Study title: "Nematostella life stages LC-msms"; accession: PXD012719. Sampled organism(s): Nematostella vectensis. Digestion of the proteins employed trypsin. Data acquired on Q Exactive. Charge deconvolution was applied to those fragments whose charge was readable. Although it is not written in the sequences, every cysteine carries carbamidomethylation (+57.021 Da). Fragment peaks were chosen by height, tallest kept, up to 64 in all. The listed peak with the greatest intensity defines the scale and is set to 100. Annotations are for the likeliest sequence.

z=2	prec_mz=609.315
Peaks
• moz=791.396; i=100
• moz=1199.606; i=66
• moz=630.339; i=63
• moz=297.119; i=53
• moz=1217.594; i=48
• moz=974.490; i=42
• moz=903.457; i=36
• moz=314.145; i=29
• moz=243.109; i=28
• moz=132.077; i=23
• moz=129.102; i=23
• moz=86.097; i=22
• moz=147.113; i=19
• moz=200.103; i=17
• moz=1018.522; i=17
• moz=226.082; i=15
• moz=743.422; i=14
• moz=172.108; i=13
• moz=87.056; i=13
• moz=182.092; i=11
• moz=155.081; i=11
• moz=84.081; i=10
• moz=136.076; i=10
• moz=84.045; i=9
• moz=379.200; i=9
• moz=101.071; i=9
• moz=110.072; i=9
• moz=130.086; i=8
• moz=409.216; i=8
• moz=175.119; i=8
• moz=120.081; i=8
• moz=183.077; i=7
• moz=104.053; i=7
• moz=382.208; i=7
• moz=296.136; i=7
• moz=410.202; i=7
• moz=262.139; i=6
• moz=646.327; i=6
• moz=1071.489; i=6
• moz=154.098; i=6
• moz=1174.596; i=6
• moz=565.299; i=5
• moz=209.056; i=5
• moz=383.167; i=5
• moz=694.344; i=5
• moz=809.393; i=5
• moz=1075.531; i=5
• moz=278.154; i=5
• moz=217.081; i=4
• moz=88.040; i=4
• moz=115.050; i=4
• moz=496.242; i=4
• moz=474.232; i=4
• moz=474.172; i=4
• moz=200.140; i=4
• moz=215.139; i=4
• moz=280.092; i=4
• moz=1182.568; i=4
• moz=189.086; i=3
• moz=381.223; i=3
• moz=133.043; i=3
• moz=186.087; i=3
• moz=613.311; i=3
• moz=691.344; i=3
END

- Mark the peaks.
  84.045 Imm-E-H2O; 84.081 Imm-K-NH3; 86.097 Imm-L/I; 87.056 Imm-N; 101.071 a1; 104.053 Imm-M; 129.102 y1-H2O; 130.086 y1-NH3; 147.113 y1; 172.108 a2; 182.092 b2-H2O; 183.077 b2-NH3; 200.103 b2; 278.154 y2; 296.136 b3-H2O; 297.119 b3-NH3; 314.145 b3; 379.200 y3; 409.216 b4-H2O; 410.202 b4-NH3; 565.299 y5; 694.344 y6; 791.396 y7; 1018.522 y9

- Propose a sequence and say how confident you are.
  QANLPESVTMK, almost certain, 99%